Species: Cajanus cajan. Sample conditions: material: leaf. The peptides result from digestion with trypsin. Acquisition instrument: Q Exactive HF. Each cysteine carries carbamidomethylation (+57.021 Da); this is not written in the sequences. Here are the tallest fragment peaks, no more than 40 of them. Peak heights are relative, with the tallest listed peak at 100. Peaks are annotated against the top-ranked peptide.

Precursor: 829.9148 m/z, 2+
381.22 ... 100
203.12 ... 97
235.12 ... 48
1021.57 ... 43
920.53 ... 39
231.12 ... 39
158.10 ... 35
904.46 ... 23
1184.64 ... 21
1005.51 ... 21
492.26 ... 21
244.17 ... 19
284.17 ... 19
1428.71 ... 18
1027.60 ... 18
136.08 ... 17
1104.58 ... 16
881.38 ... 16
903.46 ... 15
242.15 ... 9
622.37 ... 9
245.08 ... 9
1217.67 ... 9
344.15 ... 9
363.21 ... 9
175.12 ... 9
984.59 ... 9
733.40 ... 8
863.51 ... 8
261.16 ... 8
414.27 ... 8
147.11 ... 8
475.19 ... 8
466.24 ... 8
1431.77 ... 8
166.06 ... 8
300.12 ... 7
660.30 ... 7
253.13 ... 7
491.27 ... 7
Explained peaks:
m/z 147.11: y1 +K
m/z 284.17: y2 +H
m/z 381.22: y3 +P
m/z 622.37: y5 +LQ
m/z 863.51: y7 +LQ
m/z 920.53: y8 +G
m/z 1021.57: y9 +T
m/z 1184.64: y10 +Y
m/z 1428.71: y12 +ED
m/z 231.12: b2 +MV
m/z 475.19: b4 +ED
m/z 363.21: y3-H2O
m/z 491.27: y4-H2O
m/z 492.26: y4-NH3
m/z 733.40: y6-NH3
m/z 203.12: a2
m/z 235.12: PH internal
m/z 242.15: LQ internal
m/z 245.08: ED internal
m/z 344.15: VED internal
m/z 136.08: imm. Y
Candidates: {"MVEDYTGLQLQPHK": "near certain"}
Mods: none
Calculated monoisotopic mass: 1657.8134 Da
Mass error: +1.0 ppm
Explained intensity: 69%
Protein: 2-isopropylmalate synthase (KK1_008131, A0A151U7Z0)
Organism: Cajanus cajan
Order not fixed by the main ion series: M1-V2, E3-D4, L8-Q9, L10-Q11